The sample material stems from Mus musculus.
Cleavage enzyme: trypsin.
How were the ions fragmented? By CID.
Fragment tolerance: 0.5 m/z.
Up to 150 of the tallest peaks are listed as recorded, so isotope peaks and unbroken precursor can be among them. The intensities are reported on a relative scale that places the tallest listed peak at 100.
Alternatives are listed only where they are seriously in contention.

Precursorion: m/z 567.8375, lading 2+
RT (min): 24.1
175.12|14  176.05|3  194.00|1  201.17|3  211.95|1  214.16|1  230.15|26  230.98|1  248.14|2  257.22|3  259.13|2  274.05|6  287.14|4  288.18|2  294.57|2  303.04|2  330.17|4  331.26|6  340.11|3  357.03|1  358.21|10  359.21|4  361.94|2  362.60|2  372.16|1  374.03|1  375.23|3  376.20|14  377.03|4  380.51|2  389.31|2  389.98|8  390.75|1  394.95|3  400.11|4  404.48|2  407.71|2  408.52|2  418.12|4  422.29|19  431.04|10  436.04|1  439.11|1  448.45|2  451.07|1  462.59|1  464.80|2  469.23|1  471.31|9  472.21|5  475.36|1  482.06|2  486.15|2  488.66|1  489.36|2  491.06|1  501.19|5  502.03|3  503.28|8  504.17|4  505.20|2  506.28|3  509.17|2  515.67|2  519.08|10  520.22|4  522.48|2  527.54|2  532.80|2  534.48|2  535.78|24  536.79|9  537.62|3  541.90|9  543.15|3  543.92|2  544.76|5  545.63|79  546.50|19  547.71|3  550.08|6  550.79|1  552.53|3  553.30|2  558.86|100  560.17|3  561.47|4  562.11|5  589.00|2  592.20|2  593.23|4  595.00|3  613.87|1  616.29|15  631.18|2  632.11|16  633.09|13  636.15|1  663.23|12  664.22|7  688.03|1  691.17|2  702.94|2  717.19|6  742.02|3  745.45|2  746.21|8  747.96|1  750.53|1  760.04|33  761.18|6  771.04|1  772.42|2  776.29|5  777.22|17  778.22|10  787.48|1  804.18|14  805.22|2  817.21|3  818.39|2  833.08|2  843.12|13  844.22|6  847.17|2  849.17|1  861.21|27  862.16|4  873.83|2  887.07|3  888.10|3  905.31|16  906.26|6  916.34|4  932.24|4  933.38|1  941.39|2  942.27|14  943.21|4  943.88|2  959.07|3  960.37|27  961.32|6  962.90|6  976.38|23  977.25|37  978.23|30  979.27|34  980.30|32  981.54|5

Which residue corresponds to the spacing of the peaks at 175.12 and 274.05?
The residue mass of valine (V) is 99.07, which matches the gap of 98.93.

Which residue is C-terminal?
Arginine, symbol R.

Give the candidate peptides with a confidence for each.
[+229.1629]-TSTLQTVR (0.99)

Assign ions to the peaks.
y1 at 175.12, y2 at 274.05, a2 at 389.98, b2 at 418.12, b3 at 519.08, b3 M+1 at 520.22, prec-H2O(2+) at 558.86, y5 at 616.29, b4 at 632.11, y6 at 717.19, b5 at 760.04, b5 M+1 at 761.18, y7 at 804.18, y7 M+1 at 805.22, b6-H2O at 843.12, b6 at 861.21, b6 M+1 at 862.16, b7-H2O at 942.27, b7 at 960.37, b7 M+1 at 961.32

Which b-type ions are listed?
b2, b3, b4, b5, b6 and b7.

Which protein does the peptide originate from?
NOP protein chaperone 1 (Nopchap1, Q9CX66), residues 55 to 62.

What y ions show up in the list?
y1, y2, y5, y6 and y7.